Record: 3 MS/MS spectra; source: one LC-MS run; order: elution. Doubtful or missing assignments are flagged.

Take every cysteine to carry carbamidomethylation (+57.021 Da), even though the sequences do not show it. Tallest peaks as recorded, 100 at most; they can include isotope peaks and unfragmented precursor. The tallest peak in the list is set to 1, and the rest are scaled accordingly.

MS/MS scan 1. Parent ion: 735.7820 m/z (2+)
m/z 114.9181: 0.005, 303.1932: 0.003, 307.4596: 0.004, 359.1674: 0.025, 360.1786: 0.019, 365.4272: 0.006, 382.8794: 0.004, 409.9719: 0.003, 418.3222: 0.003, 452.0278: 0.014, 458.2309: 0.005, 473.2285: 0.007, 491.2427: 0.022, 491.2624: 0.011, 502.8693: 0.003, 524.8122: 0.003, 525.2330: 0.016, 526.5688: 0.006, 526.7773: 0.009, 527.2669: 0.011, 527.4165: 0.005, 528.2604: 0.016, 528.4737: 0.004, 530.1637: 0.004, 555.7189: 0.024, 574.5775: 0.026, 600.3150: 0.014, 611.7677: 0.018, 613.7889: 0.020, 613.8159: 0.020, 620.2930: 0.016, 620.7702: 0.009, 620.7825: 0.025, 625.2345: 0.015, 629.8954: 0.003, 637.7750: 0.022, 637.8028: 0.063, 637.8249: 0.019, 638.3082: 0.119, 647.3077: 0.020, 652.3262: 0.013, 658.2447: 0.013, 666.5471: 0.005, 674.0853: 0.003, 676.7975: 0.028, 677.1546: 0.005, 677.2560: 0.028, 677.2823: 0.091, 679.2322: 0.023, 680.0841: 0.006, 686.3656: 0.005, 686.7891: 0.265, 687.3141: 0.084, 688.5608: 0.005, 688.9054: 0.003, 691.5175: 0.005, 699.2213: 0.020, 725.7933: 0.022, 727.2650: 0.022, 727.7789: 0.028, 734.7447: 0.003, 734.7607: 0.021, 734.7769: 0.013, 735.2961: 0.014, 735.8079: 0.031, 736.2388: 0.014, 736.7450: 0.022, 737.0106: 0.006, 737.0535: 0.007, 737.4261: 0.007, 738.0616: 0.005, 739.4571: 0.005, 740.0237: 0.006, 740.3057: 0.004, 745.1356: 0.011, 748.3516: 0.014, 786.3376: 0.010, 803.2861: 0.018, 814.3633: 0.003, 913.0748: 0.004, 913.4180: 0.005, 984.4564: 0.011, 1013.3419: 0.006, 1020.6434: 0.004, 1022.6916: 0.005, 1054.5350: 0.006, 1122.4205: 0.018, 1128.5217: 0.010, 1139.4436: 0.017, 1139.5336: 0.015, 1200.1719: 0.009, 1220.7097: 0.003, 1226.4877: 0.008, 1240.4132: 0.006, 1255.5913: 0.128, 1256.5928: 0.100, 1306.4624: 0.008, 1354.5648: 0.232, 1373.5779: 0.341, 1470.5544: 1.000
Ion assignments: y4+ (491.2427), y5+ +S(ph) (658.2447), y8+ +S(ph)TS (1013.3419), b3+ +DSR (359.1674), b4+ +V (458.2309), b5+ +S(ph) (625.2345), y4-H2O+ (473.2285), y6-H3PO4+ (647.3077), y7-H3PO4+ (748.3516), b5-H3PO4+ (527.2669), b10-H3PO4+ (1139.4436), b11-H3PO4+ (1226.4877), p-H3PO4++ (686.7891), p-NH3++ (727.2650), p+ (1470.5544)
Top hit: DSRVS(ph)TSS(ph)QESK, medium, 65%; or DSRVS(ph)TSSQES(ph)K, very low, 10%; or DSRVS(ph)TS(ph)SQESK, very low, 5%; or DS(ph)RVSTSS(ph)QESK, very low, 5%
These differ only in where the modification sits.

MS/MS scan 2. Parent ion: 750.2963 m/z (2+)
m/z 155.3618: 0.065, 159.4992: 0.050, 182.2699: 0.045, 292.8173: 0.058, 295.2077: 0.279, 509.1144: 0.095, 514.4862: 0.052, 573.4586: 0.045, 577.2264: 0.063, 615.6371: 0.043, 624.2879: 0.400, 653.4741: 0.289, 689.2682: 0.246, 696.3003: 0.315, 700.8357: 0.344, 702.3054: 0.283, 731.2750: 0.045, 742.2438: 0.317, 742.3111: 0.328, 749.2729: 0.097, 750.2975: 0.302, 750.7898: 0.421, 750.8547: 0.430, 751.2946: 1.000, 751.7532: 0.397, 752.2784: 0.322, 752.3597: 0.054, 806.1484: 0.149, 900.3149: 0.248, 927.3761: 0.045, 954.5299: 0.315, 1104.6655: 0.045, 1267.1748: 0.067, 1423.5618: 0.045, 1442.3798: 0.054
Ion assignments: y5+ (689.2682), b6+ (696.3003), p++ (750.2975)
Top hit: DSYSSRDY(ph)PSSR, low, 55%

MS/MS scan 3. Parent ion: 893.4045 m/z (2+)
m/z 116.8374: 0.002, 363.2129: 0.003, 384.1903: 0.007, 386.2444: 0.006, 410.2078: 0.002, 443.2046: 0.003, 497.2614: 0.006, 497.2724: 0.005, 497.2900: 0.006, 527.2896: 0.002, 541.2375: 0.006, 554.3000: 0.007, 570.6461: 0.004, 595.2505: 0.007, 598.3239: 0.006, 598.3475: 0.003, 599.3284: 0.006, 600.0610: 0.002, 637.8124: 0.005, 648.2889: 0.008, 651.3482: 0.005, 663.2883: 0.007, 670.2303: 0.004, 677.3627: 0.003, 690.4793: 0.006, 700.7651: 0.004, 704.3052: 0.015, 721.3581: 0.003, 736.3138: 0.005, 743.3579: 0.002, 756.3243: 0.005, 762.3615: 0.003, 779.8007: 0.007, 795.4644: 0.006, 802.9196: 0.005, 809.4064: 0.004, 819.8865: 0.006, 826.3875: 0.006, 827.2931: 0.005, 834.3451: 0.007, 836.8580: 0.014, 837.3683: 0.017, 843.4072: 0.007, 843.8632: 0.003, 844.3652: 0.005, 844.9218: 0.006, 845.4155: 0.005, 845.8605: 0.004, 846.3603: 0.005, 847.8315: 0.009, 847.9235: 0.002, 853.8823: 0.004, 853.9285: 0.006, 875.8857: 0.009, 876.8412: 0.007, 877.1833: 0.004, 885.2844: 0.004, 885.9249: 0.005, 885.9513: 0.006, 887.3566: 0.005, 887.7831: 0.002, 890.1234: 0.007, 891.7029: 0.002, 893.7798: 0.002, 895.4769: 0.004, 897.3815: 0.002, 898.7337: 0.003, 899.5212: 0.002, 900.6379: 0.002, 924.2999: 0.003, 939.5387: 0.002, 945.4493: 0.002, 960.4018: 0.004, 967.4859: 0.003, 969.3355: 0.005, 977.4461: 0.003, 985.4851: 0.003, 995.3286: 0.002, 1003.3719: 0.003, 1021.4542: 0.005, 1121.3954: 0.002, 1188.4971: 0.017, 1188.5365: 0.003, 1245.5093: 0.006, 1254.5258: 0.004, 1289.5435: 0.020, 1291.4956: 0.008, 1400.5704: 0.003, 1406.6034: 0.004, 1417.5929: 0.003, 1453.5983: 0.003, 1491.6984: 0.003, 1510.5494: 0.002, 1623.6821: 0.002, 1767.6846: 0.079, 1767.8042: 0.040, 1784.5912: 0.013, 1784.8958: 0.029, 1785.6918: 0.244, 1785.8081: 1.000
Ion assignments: y6+ (704.3052), y11+ (1188.4971), y12+ +T (1289.5435), y13+ +Q (1417.5929), y16++ +PSA (836.8580), b5+ (497.2724), b6+ +T (598.3239), b8+ +PN (809.4064), b10+ +GT (967.4859), y13-NH3+ (1400.5704), y14-NH3++ (736.3138), b7-H2O+ (677.3627), b13-H2O+ (1406.6034), p+ (1785.8081)
Top hit: LPSAQTPNGTDY(ph)VASGK, low, 60%; or LPSAQTPNGTDYVAS(ph)GK, very low, 25%
These differ only in where the modification sits.

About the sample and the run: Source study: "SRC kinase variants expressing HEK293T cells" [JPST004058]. The sample comes from Homo sapiens. Experimental condition: strain: HEK293T; material: cell lysate; extract: TiO2 phosphopeptide enrichment. Proteolytic enzyme: trypsin.